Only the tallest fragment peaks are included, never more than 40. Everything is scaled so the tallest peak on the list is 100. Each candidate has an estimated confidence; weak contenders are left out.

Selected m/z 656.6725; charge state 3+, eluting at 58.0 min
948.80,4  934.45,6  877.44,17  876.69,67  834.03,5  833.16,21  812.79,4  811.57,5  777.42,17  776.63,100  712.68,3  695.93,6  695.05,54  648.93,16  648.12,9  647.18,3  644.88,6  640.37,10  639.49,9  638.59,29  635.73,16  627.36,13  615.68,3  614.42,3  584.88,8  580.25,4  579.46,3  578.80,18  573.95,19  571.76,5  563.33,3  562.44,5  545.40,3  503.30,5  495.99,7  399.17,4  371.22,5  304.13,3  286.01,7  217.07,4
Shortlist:
* TDSLYIEGVSERDVRTK (0.99)
Modifications: none
Molecular formula: C83H138N24O31
Matched intensity: 67%
Backbone bonds with an ion: 9 of 16
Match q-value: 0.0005
Measured neutral mass: 1966.996 Da
Residues the ladder does not order: T1-D2, S10-D13, V14-K17
Assignments:
217.07,b2
286.01,b3-H2O
304.13,b3
399.17,b4-H2O
495.99,y8 2+
503.30,y4
545.40,y9 2+
573.95,y10 2+
578.80,y15-H2O 3+
580.25,b5
584.88,y15 3+
638.59,y11 2+
695.05,y12 2+
776.63,y13 2+
833.16,y14 2+
876.69,y15 2+

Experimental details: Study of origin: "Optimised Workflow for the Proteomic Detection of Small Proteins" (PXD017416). Sample species: Bacillus subtilis subsp. subtilis str. 168. The peptides come from proteins digested with trypsin. Tandem mass spectra were obtained by CID. Fragment tolerance: 0.5 m/z.